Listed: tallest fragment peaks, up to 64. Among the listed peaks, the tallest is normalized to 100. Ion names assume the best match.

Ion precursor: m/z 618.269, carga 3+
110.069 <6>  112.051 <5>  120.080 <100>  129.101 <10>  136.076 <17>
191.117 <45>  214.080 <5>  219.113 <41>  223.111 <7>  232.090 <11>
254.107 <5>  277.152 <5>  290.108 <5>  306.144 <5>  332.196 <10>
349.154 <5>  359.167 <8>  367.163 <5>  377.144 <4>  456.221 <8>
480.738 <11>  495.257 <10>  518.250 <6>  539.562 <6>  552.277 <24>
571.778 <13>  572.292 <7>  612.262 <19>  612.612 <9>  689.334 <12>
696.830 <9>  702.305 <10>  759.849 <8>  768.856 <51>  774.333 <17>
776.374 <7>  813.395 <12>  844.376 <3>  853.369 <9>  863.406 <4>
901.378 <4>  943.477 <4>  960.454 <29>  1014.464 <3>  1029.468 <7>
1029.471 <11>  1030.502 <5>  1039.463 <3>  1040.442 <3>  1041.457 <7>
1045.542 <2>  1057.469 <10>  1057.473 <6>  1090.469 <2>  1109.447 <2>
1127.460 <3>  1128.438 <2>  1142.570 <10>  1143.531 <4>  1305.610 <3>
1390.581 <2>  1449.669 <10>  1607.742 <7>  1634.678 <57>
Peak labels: [(110.069, "immonium H"), (120.080, "immonium F"), (129.101, "y1-H2O"), (136.076, "immonium Y"), (191.117, "a2"), (219.113, "b2"), (306.144, "b3"), (332.196, "y3"), (349.154, "int. YGQ"), (480.738, "y9++"), (495.257, "y4"), (552.277, "y5"), (571.778, "y11-H3PO4++"), (612.262, "parent-H2O+++"), (689.334, "y6"), (696.830, "y13-H3PO4++"), (702.305, "y12++"), (768.856, "y15-H3PO4++"), (774.333, "y14++"), (776.374, "y7"), (844.376, "y16-H2O++"), (853.369, "y16++"), (863.406, "y8"), (960.454, "y9"), (1029.471, "y10-H3PO4"), (1109.447, "y10-H2O"), (1127.460, "y10"), (1142.570, "y11-H3PO4"), (1305.610, "y12-H3PO4"), (1449.669, "y14-H3PO4"), (1607.742, "y16-H3PO4"), (1634.678, "y15")]
Call: FASGSYLS[Phospho]PSSHGYGQK (0.99)
Modifications: phosphorylation on S8
Calculated mass: 1851.7829 Da
Share of listed intensity explained: 76%
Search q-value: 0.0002
Neutral mass: 1851.785 Da
Order taken from the database: G4-S5, Y6-L7, G15-K17

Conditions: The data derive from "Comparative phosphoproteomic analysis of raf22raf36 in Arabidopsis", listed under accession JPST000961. Organism of origin: Arabidopsis thaliana. The peptides result from digestion with trypsin. Acquired on TripleTOF 5600.